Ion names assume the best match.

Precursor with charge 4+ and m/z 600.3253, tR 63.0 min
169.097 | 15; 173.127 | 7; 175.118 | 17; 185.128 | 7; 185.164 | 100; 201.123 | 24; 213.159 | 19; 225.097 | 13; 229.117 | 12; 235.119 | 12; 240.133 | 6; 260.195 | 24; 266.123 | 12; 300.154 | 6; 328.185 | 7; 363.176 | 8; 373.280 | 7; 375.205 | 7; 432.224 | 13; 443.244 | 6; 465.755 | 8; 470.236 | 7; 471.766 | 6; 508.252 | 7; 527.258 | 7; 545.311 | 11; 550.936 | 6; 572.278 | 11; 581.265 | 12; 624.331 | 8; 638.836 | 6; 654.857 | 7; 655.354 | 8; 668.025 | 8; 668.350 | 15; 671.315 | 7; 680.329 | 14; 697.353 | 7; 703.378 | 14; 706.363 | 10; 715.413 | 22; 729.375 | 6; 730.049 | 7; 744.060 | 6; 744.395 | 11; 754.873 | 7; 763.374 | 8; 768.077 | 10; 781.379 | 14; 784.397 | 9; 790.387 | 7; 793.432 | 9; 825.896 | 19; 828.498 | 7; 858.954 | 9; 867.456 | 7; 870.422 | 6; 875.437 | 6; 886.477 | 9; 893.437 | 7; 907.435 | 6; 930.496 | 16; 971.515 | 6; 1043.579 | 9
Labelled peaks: 185.164 [a2], 213.159 [b2], 260.195 [y2], 328.185 [b3], 363.176 [int(PHQ)], 373.280 [y3], 465.755 [y8^2], 624.331 [y16^3], 654.857 [y11^2], 655.354 [y11^2 M+1], 703.378 [y12^2], 729.375 [y19^3], 793.432 [b7], 858.954 [y15-NH3^2], 867.456 [y15^2], 930.496 [y8], 1043.579 [y9]
Interpretation: LVDLSHQVTPHQIHDAAYLLK
Probability: 0.99
Other contenders: none
Monoisotopic mass: 2397.2805 Da; Bonds covered: 11 of 20; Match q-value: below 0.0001; Protein: Adenosyl-chloride synthase (NITMOv2_3319, A0A0K2GGF8); Location: 37-57; Residues whose order the peaks leave open: L1-V2, L4-S5, V8-T9, H11-Q12, H14-Y18, L20-K21

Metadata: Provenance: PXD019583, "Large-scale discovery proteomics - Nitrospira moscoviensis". The sample was taken from Nitrospira moscoviensis. Sample conditions: run type: fraction series; strain: M-1; genome: NZ_CP011801.1; material: cells; medium: NOB mineral salts medium with nitrite; setting: membrane bioreactor, steady state; extract: soluble protein fraction, high pH reversed-phase fractionated; fraction: high pH fraction 6. The enzyme used for digestion was trypsin. Data were collected on Q Exactive.